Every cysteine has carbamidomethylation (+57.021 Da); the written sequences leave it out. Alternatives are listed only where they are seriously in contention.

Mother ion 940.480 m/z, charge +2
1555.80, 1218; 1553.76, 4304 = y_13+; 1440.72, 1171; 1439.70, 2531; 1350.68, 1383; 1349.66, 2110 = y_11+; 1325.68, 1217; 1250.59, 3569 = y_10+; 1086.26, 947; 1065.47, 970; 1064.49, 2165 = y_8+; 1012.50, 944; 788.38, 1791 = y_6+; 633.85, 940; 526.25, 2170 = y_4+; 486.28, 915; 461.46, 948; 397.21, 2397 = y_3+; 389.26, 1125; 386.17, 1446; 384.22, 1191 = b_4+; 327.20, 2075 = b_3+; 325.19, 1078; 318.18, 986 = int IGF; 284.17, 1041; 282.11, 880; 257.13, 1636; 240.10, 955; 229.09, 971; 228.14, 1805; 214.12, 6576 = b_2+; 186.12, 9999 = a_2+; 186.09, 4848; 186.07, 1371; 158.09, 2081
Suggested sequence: NVIGFVSVFEYVESYK (99%)
Calculated mass: 1878.9404 Da; Cleavages seen: 9 of 15; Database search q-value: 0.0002

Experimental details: Conditions of this sample: organism: Plasmodium falciparum; strain: NF54; extract: streptavidin pull-down of biotinylated proteins; method: nanoLC-MS/MS Orbitrap Exploris 480 DDA positive mode. The enzyme used for digestion was trypsin. Fragmentation type: HCD.